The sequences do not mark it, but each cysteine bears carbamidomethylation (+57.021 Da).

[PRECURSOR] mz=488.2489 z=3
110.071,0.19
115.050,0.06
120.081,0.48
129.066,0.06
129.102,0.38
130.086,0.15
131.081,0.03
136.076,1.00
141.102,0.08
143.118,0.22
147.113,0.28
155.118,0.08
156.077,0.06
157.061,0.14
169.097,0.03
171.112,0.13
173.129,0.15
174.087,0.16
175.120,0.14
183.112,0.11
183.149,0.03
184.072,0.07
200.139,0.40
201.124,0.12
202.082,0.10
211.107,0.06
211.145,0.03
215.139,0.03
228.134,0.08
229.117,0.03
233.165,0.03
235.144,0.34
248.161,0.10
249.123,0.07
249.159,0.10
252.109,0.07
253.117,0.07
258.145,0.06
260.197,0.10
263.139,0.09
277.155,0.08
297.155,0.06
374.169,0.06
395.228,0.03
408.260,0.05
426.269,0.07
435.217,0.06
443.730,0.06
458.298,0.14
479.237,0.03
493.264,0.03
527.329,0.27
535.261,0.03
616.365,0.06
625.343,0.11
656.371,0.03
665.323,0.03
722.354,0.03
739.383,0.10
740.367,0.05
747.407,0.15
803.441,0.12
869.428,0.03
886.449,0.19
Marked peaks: y1+ +K 147.113, y2+ +L 260.197, y5+ +HNN 625.343, y6+ +N 739.383, y7+ +F 886.449, y7++ 443.730, y8++ +V 493.264, b2+ +NS 202.082, y1-H2O+ 129.102, y1-NH3+ 130.086, y6-NH3+ 722.354, y7-NH3+ 869.428, y7-NH3++ 435.217, b2-H2O+ 184.072, b3-H2O+ 297.155, b8-H2O++ 479.237, a2+ 174.087, int SI-CO 173.129, int SI-H2O 183.112, int NL-CO 200.139, int SI 201.124, int NL 228.134, int YV-CO 235.144, int IY-CO 249.159, int NH 252.109, int YV 263.139, int IY 277.155, imm H 110.071, imm F 120.081, imm Y 136.076
Best match: NSIYVFNHNNLK 90%
Modifications: none | Explained intensity: 66% | Bonds covered: 7 of 11 | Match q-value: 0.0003 | Neutral mass: 1461.725 Da

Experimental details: This one is from Neurospora crassa. Proteins were cut into peptides with trypsin. Acquisition instrument: Q Exactive.